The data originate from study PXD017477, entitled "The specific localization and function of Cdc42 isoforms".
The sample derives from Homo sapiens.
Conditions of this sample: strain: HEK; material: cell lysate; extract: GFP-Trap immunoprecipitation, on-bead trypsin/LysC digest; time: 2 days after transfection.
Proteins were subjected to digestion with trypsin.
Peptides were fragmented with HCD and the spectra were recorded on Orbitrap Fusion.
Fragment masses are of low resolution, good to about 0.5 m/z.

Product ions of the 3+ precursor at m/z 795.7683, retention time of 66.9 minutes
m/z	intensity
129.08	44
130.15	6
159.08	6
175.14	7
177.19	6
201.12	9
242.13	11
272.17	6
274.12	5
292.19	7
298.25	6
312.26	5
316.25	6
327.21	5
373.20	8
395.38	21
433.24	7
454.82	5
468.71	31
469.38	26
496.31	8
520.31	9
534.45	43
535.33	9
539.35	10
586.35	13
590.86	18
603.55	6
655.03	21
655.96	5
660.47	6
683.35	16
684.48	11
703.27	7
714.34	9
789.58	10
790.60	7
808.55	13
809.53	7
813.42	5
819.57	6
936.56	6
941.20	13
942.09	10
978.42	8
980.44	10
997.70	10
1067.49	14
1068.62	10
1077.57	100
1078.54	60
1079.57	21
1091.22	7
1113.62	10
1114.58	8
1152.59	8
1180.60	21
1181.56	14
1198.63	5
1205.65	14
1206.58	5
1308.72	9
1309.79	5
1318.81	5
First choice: IGRPVHEFMLKPGDLLYFPR 0.99
Mods: none; Formula: C113H173N29O26S; Explained intensity: 58%; Bond coverage: 11 of 19; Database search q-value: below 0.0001; Organism: Homo sapiens
Fragment assignments: y1 (175.14), y2 (272.17), b3 (327.21), b7^2 (395.38), b8^2 (468.71), b9^2 (534.45), y9^2 (539.35), b10^2 (590.86), y10^2 (603.55), b11^2 (655.03), b6 (660.47), b12^2 (703.27), b14^2 (789.58), y6 (808.55), y6 iso1 (809.53), b8 (936.56), y8 (980.44), b9 (1067.49), b9 iso1 (1068.62), y9 (1077.57), y9 iso1 (1078.54), b10 (1180.60), b10 iso1 (1181.56), y10 (1205.65), y10 iso1 (1206.58), b11 (1308.72), b11 iso1 (1309.79), y11 (1318.81)